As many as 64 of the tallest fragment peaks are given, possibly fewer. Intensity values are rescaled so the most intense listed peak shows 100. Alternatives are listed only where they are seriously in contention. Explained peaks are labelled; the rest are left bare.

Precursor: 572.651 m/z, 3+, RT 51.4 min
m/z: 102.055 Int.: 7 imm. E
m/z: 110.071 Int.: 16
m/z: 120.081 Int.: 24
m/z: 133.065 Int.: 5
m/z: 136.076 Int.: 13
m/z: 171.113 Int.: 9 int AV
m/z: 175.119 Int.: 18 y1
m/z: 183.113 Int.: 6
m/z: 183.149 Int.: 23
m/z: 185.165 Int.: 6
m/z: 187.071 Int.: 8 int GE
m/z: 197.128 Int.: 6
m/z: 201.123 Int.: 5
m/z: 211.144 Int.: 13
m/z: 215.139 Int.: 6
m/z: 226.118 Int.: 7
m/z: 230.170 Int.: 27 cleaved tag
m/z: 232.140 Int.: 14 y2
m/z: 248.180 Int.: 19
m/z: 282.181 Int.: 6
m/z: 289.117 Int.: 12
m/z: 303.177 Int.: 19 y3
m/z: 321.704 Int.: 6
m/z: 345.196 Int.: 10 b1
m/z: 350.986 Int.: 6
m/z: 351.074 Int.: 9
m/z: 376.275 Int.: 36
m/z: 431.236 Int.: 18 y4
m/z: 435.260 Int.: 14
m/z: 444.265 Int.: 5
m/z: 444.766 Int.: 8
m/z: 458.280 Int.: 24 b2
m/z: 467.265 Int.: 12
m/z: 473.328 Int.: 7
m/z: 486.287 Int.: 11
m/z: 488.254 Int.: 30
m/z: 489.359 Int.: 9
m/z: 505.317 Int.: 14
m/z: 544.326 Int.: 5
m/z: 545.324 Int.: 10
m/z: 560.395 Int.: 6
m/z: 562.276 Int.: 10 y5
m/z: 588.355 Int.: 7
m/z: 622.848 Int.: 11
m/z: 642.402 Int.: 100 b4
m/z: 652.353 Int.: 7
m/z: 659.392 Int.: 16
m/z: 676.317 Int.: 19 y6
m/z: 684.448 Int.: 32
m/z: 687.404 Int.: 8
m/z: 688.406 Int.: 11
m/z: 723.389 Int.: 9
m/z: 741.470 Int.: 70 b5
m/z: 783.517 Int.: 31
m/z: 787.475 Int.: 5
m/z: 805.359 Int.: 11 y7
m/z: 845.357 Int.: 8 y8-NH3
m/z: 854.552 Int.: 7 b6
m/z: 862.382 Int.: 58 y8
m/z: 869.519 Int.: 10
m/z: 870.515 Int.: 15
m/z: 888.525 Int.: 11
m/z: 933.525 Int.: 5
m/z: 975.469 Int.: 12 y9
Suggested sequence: (+229.16)-DLIAVLGENMQAGR (0.99)
PTMs: a TMT 6/10/11-plex tag on the N-terminus
Theoretical neutral mass: 1714.9239 Da
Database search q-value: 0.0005
From protein: Elongation factor Ts (tsf, A0A6P1ZKE4)
Residues: 139-152

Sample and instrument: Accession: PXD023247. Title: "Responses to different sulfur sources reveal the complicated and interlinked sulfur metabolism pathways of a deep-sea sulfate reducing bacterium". Species sampled: Oceanidesulfovibrio marinus. Sample conditions: run type: fraction series; strain: CS1; material: cells. Digestion enzyme: trypsin. Spectra were acquired by HCD fragmentation; the instrument was Q Exactive Plus.